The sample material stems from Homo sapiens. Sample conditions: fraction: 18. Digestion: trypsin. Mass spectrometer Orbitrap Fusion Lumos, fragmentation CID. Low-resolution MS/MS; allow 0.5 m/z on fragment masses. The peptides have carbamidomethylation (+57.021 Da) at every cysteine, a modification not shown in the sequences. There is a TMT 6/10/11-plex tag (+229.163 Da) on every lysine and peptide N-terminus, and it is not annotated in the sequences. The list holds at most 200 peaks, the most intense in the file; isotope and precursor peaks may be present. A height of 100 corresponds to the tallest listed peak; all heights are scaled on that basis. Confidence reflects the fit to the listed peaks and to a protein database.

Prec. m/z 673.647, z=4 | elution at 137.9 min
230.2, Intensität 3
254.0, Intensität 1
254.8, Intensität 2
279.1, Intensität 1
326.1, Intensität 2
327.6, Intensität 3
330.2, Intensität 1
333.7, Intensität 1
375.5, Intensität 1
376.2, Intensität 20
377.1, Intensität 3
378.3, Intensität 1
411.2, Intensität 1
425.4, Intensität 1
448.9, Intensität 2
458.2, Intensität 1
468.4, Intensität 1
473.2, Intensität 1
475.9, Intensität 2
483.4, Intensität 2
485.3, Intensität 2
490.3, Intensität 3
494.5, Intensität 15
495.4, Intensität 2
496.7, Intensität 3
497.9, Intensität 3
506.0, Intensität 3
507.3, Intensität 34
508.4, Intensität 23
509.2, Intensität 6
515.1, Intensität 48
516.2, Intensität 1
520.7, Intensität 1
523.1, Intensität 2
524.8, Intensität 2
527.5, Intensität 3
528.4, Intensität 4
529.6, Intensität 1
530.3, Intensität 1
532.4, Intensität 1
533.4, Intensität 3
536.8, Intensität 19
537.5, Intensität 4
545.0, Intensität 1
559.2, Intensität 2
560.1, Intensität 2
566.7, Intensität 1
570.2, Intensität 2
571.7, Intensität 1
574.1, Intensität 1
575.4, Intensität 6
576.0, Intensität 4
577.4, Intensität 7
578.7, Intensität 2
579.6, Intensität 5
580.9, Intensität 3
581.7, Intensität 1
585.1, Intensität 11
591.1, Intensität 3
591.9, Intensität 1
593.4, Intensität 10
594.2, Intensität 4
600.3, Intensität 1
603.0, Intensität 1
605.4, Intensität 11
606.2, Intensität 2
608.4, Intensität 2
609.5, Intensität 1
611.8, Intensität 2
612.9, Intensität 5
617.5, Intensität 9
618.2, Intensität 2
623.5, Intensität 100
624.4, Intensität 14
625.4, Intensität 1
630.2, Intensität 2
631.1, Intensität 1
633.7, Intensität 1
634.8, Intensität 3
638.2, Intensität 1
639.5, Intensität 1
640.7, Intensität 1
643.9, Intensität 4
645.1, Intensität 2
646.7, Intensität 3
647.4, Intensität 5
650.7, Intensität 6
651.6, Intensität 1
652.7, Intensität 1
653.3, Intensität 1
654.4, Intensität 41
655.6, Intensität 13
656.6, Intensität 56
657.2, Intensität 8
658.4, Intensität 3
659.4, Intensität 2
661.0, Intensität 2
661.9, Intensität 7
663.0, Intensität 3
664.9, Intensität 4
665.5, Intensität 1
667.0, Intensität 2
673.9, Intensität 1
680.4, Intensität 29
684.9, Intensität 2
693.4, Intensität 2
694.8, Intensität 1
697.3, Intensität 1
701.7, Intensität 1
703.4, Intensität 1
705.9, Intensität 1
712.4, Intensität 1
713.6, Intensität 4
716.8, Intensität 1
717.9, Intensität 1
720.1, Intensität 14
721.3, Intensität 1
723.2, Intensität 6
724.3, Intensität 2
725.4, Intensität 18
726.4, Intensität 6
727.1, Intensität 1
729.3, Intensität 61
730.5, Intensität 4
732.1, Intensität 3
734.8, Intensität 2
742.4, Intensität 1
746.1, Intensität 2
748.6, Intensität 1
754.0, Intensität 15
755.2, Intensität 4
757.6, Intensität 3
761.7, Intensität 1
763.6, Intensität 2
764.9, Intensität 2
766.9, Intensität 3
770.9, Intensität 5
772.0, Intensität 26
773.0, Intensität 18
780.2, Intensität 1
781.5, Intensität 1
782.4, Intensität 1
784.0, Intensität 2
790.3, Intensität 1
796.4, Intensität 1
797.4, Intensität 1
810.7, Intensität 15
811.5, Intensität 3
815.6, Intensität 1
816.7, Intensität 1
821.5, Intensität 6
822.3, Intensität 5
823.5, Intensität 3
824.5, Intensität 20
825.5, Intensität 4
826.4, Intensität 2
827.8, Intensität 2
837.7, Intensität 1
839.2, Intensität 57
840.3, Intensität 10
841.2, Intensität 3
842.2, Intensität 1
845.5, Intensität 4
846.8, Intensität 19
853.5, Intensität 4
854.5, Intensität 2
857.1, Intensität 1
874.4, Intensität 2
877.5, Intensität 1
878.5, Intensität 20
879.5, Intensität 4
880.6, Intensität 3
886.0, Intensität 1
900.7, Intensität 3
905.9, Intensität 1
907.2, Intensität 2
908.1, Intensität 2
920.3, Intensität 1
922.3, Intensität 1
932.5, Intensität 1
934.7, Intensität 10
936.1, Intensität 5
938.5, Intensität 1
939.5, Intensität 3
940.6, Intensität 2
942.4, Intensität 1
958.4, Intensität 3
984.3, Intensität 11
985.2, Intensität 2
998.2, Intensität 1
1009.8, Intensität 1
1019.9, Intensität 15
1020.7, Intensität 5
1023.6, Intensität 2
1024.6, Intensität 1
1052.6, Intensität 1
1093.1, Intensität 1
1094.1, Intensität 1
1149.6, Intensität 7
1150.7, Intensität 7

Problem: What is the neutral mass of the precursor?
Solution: The calculation (m/z − 1.00728) × 4 returns 2690.559 Da.

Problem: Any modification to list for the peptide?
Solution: The answer is no.

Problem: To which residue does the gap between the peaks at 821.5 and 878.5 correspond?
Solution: The difference is 57.0, which corresponds to glycine (G), residue mass 57.0.

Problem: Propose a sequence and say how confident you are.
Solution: FISPFGHGLKPLDVAFMK - 99%

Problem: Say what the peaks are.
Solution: 623.5 b13^3, 729.3 b16^3, 839.2 y11^2, 656.6 b14^3, 515.1 b10^3, 654.4 y3, 507.3 y2, 680.4 b15^3, 772.0 b10^2, 824.5 y5, 878.5 b6, 376.2 y1, 536.8 b8^2, 725.4 y4, 754.0 y9^2, 1019.9 b15^2, 810.7 y10^2, 655.6 y3 13C, 984.3 b14^2, 605.4 y12^3, 934.7 b13^2, 593.4 b9^2, 577.4 b3, 821.5 b5, 726.4 y4 13C, 936.1 y13^2, 879.5 b6 13C, 825.5 y5 13C, 939.5 y6, 940.6 y6 13C

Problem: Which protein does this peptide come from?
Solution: Septin-2 (SEPTIN2, Q15019), residues 152 to 169.

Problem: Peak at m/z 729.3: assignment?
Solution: The ion observed at m/z 729.3 is b16^3. It represents the first 16 residues (FISPFGHGLKPLDVAF), charge 3+.